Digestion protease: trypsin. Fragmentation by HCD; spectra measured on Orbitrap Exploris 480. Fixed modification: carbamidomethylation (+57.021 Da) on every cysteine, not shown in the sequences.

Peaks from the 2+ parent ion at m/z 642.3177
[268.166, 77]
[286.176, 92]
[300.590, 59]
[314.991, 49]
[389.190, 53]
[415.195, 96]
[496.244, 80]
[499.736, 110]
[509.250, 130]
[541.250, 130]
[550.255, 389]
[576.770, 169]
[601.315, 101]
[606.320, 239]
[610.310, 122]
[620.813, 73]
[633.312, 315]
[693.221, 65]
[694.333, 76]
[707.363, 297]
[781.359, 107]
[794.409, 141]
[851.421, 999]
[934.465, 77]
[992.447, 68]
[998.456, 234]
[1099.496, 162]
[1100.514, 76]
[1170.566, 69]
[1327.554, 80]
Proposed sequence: IATM[Oxidation]GSTGTSSVR, probability 0.99
Mods: oxidation on M4
Elemental formula: C50H90N16O21S
Calculated monoisotopic mass: 1282.6187 Da
Matched intensity: 69%
Observed mass: 1282.621 Da
Assignments:
y6: 606.320
y7: 707.363
y9: 851.421
y10: 998.456
y10++: 499.736
y11: 1099.496
y11++: 550.255
b3: 286.176
y8-NH3++: 389.190
y11-H2O++: 541.250
y12-H2O++: 576.770
b3-H2O: 268.166
parent-H2O++: 633.312